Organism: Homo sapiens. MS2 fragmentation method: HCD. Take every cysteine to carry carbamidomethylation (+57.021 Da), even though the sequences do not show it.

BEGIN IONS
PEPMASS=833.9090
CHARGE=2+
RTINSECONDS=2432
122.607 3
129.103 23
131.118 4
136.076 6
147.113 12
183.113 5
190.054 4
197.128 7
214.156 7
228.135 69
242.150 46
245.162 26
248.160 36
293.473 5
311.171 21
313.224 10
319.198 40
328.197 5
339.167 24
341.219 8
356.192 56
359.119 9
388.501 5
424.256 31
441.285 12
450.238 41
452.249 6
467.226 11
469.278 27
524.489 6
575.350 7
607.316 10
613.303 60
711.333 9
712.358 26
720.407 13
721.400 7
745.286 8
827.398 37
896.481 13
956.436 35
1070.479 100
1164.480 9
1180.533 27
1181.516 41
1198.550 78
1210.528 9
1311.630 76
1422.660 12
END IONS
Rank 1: GGLQLQNEDVYMATK, 0.99
Mods: none; Source protein: Mitochondrial 10-formyltetrahydrofolate dehydrogenase (ALDH1L2, Q3SY69); Observed mass: 1665.803 Da; Order taken from the database: G1-L3, D9-V10
Assigned peaks: y9 at 1070.479; y10 at 1198.550; y11 at 1311.630; b3 at 228.135; y5 at 613.303; b4 at 356.192; internal LQ at 242.150; y4 at 450.238; y10-NH3 at 1181.516; y3 at 319.198; y7 at 827.398; y2 at 248.160; y8 at 956.436; b5 at 469.278; y10-H2O at 1180.533; b4-NH3 at 339.167; y1-H2O at 129.103; y1 at 147.113; a5 at 441.285; y12-NH3 at 1422.660; y12-H2O++ at 711.333; internal NED at 359.119; internal LQ-CO at 214.156; b5-NH3 at 452.249; immonium Y at 136.076; a4 at 328.197